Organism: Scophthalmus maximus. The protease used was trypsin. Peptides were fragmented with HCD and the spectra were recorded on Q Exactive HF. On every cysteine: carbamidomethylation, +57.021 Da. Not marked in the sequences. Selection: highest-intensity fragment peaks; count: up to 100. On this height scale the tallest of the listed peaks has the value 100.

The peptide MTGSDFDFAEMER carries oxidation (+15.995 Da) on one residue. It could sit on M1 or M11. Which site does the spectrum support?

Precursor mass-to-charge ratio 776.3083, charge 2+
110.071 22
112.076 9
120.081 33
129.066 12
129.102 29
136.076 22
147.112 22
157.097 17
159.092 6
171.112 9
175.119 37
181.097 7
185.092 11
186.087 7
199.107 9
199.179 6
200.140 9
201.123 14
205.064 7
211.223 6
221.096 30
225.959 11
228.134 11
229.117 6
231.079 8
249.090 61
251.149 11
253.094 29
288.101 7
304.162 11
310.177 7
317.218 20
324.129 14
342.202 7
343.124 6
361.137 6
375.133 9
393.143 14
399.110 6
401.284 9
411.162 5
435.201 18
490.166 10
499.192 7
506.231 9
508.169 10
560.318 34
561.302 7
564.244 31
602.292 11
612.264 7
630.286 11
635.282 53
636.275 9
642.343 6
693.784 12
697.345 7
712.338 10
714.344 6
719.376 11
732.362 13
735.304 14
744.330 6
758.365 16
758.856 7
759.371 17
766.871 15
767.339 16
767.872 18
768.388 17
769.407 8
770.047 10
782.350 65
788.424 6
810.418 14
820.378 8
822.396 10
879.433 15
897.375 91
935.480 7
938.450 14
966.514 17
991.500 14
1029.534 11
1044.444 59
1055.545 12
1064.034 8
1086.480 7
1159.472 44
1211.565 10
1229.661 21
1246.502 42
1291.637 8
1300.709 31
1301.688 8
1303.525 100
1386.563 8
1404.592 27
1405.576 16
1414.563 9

The modification is placed on M1, which gives M[+15.9949]TGSDFDFAEMER. Modification at M1 explains y6 at 782.350, y7 at 897.375 and y11 at 1303.525; modification at M11 does not.

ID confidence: almost certain, 99%
Ion assignments:
- 1303.525: y11
- 897.375: y7
- 782.350: y6
- 249.090: b2
- 1044.444: y8
- 635.282: y5
- 1159.472: y9
- 1246.502: y10
- 175.119: y1
- 120.081: immonium F
- 564.244: y4
- 221.096: a2
- 435.201: y3
- 393.143: b4
- 693.784: y12-H2O++
- 304.162: y2
- 185.092: b2-CH4SO
- 508.169: b5
- 375.133: b4-H2O
- 1386.563: y12-H2O
- 231.079: b2-H2O
- 288.101: b3-H2O
- 361.137: int(TGSD)